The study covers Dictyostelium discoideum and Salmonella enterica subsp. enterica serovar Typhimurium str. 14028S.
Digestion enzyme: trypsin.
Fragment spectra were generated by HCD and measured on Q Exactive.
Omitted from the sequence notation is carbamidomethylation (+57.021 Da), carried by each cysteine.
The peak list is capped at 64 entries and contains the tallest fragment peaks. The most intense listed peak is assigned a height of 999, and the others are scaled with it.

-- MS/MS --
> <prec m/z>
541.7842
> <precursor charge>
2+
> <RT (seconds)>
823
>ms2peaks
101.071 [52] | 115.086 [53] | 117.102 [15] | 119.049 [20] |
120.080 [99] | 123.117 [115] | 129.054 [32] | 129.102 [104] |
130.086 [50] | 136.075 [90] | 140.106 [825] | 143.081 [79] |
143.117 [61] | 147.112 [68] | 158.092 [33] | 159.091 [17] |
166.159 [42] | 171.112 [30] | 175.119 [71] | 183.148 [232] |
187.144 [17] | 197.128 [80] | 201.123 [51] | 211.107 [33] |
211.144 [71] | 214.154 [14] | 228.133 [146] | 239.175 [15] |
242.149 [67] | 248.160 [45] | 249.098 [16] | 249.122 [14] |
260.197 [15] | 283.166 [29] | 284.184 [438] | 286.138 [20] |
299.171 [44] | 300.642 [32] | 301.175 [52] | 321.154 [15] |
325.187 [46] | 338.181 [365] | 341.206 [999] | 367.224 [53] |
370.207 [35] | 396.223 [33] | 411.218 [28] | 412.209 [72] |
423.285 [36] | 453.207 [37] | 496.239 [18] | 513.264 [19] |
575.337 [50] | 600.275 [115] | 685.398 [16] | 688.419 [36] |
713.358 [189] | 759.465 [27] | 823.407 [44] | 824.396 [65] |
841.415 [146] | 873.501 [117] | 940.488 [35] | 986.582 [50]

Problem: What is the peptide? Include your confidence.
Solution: AAVQIFDYR, 99%

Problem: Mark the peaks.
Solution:
  175.12 y1
  338.18 y2
  453.21 y3
  600.28 y4
  300.64 y4^2+
  713.36 y5
  841.42 y6
  940.49 y7
  143.08 b2
  242.15 b3
  370.21 b4
  158.09 y1-NH3
  321.15 y2-NH3
  823.41 y6-H2O
  824.40 y6-NH3
  412.21 y6-H2O^2+
  115.09 a2
  214.15 a3
  299.17 AVQ internal
  101.07 immonium Q
  120.08 immonium F
  136.08 immonium Y